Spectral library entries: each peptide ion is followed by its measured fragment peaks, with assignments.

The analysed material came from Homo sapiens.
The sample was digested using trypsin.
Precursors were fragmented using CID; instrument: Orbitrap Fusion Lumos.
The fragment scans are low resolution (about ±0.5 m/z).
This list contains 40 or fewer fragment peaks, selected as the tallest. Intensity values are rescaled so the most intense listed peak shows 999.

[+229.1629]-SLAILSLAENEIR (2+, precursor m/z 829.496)
<pre>
501.2;125 "b3"
531.2;126 "y4"
614.3;203 "b4"
727.4;152 "b5"
784.2;152
793.6;264
794.4;125
796.3;155
797.0;127
797.8;191
798.9;208
799.7;267
801.1;126
802.1;124
803.4;170
806.4;193
808.0;999
808.9;332
811.1;182
812.7;354
813.7;565
814.5;329
816.3;630
817.1;138
817.8;936
820.0;221
821.0;264
842.5;150
874.0;238
909.5;159 "b7-H2O"
931.3;182 "y8"
946.6;138
997.5;124
1011.2;121
1044.4;245 "y9"
1070.9;131
1124.6;142
1157.4;127
1166.0;120
1370.6;122 "b11"
</pre>
Match confidence: 0.90

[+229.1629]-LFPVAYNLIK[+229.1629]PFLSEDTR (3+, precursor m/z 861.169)
<pre>
276.0;187 "y2"
343.1;61 "b1"
490.2;66 "b2"
661.2;47 "y9^2"
689.1;27
717.8;29 "y10^2"
732.5;31
742.4;28
749.3;37
776.2;26
807.1;27
809.6;420 "b10^2"
811.6;26
819.0;48
839.3;28
856.0;28
897.9;36
913.0;48 "y13^2"
914.0;27
921.3;37
948.9;31 "y14^2"
964.3;196 "y8"
965.4;41 "y8 iso1"
1031.0;40
1034.4;36 "b7"
1046.6;234 "y16^2"
1047.5;36
1095.8;33
1096.9;46
1120.1;137 "y17^2"
1120.9;33
1153.8;999 "b16^2"
1154.5;266
1176.4;45
1203.5;27
1212.6;93
1213.8;128
1214.7;33
1617.8;56 "b10"
1817.7;44
</pre>
Match confidence: 0.99